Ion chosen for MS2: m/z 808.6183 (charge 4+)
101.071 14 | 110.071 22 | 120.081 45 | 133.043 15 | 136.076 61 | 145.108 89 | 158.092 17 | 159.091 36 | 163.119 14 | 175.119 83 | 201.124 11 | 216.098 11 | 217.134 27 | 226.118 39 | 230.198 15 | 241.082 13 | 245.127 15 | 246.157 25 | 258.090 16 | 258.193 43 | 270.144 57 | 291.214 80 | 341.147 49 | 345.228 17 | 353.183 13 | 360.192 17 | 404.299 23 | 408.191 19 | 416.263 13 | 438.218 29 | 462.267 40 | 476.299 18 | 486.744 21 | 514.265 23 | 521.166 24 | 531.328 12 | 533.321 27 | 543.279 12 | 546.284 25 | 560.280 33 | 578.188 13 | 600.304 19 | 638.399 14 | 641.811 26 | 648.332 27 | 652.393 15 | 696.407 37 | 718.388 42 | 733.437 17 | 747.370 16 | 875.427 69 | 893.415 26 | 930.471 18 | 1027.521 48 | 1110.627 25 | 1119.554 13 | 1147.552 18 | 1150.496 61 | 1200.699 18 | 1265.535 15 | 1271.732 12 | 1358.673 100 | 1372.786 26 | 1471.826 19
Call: (+144.10)-GHGFGFQPFYVSC(+57.02)IPQDPC(+57.02)NMADLSSR [0.99]
PTMs: an iTRAQ 4-plex tag on the N-terminus, carbamidomethylation on C13 and carbamidomethylation on C19
Formula: C139[13C]3H207N38[15N]O42S3
Mass error: -1.6 ppm
Intensity explained: 45%
Protein: Sperm-associated antigen 8 (Spag8, Q3V0Q6)
Order taken from the database: G1-F4, V11-Q16, P18-C19, N20-M21, A22-D23, L24-S26
Assignments: 175.119 is y1, 462.267 is y4, 648.332 is y6, 893.415 is y8, 1150.496 is y10, 1265.535 is y11, 543.279 is b4, 600.304 is b5, 747.370 is b6, 875.427 is b7, 438.218 is b7++, 486.744 is b8++, 1119.554 is b9, 560.280 is b9++, 641.811 is b10++, 158.092 is y1-NH3, 245.127 is y2-NH3, 341.147 is int. PQD, 408.191 is int. PFY, 101.071 is imm Q, 110.071 is imm H, 120.081 is imm F, 133.043 is imm C(cam), 136.076 is imm Y, 145.108 is whole tag

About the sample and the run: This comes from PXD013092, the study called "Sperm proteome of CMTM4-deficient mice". The sample was taken from Mus musculus. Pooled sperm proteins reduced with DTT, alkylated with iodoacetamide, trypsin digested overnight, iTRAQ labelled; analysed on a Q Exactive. Conditions of this sample: material: sperm; itraq mix: Cmtm4 knockout and wild type. Enzyme: trypsin. The measurements were made on Q Exactive.